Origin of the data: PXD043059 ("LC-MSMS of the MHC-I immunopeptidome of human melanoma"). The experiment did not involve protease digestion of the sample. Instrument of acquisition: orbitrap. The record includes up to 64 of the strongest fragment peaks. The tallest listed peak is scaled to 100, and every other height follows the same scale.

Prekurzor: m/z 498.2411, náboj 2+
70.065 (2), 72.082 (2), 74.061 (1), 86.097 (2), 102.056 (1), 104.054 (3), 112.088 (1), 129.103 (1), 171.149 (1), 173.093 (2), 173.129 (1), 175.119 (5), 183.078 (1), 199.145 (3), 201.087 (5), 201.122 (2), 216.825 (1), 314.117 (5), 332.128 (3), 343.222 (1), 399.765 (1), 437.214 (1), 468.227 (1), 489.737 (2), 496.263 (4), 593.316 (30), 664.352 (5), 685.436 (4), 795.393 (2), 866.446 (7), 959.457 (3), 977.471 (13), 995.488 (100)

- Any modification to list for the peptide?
  The answer is no.

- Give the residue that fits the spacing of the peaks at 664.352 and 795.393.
  The peaks are 131.041 apart, matching methionine (M) with residue mass 131.040.

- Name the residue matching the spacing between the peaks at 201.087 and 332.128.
  The peaks are 131.041 apart, matching methionine (M) with residue mass 131.040.

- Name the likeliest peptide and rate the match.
  EAMAPPSHR (firm)

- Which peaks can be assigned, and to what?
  {"175.119": "y_1+ +R", "496.263": "y_4+ +PSH", "593.316": "y_5+ +P", "664.352": "y_6+ +A", "795.393": "y_7+ +M", "201.087": "b_2+ +EA", "332.128": "b_3+ +M", "183.078": "b_2-H2O+", "314.117": "b_3-H2O+", "102.056": "a_1+", "173.093": "a_2+", "70.065": "P immonium", "104.054": "M immonium", "112.088": "R-NH3 immonium"}

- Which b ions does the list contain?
  b2 and b3.

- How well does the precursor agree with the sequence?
  Referenced to the computed m/z of 498.2400, the error is +2.2 ppm.